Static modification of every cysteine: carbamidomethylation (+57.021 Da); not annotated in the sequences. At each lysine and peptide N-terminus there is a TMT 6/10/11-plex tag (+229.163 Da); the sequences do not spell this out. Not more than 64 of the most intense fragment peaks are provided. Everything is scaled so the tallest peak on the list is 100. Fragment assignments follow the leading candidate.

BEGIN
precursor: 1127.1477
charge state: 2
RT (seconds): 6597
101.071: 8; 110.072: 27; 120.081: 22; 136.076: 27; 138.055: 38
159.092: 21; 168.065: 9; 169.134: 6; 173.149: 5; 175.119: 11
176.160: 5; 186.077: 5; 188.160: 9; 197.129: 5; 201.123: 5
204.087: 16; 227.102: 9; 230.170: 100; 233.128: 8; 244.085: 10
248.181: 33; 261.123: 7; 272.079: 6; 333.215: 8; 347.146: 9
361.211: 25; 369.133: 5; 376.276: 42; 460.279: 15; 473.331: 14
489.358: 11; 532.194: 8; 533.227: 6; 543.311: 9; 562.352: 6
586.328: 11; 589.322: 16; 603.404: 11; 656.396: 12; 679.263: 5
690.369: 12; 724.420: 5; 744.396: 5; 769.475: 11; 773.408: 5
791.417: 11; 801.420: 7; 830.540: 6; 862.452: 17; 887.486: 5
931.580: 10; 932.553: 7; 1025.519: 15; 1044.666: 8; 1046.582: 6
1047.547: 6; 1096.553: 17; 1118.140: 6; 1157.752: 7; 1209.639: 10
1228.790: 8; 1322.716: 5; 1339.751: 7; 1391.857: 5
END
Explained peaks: 136.08 is imm(Y); 230.17 is cleaved tag; 333.22 is a1; 361.21 is b1; 376.28 is y1; 460.28 is b2; 489.36 is y2; 589.32 is b3; 603.40 is y3; 690.37 is b4; 773.41 is b5-H2O; 791.42 is b5; 830.54 is y5; 862.45 is b6; 931.58 is y6; 1025.52 is b7; 1044.67 is y7; 1096.55 is b8; 1118.14 is parent-H2O(2+); 1157.75 is y8; 1209.64 is b9; 1228.79 is y9; 1322.72 is b10; 1391.86 is y10
Putative IDs:
- MVETTAYALLTNLNLK (99%)
Elemental formula: C96[13C]8H175N21[15N]2O29S; Share of listed intensity explained: 49%; Bond coverage: 14 of 15; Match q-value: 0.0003; Neutral mass: 2252.281 Da

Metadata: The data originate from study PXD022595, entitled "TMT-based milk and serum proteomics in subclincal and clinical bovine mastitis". The sample was sourced from Bos taurus. Experimental condition: material: serum. Protease used: trypsin. The instrument in this experiment was Q Exactive.